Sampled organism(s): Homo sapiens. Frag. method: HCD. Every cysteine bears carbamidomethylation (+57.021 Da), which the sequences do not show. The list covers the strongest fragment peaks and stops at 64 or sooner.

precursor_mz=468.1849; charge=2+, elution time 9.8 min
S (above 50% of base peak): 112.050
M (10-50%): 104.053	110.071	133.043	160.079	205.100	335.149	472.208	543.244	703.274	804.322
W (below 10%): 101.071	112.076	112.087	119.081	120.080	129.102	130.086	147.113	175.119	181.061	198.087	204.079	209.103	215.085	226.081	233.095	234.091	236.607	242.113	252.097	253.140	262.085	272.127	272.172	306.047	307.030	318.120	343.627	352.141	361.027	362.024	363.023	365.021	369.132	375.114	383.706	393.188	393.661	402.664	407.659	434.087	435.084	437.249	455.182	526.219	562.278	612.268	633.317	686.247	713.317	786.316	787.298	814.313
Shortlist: {"MTCAHCR": 0.99}
Formula: C34H58N14O11S3 | Calculated monoisotopic mass: 934.3572 Da | Precursor error: -2.0 ppm | From protein: Zinc finger MYM-type protein 3 (ZMYM3, Q14202) | Precursor neutral mass: 934.355 Da | Order not shown by the fragments: none
Ions assigned:
y5: 703.274
y4: 543.244
immonium M: 104.053
y3: 472.208
y6: 804.322
a2: 205.100
y2: 335.149
immonium H: 110.071
immonium C(cam): 133.043
y1: 175.119
y5^2: 352.141
y6^2: 402.664
b2: 233.095
y5-NH3: 686.247
y5-NH3^2: 343.627
b3-H2O: 375.114
TC internal: 262.085
CAH internal: 369.132
AH internal: 209.103
y3-NH3: 455.182
b2-H2O: 215.085
y2-NH3: 318.120
TC-CO internal: 234.091
y6-H2O^2: 393.661
y4^2: 272.127
immonium R-NH3: 112.087
y6-NH3: 787.298
y6-H2O: 786.316
y4-NH3: 526.219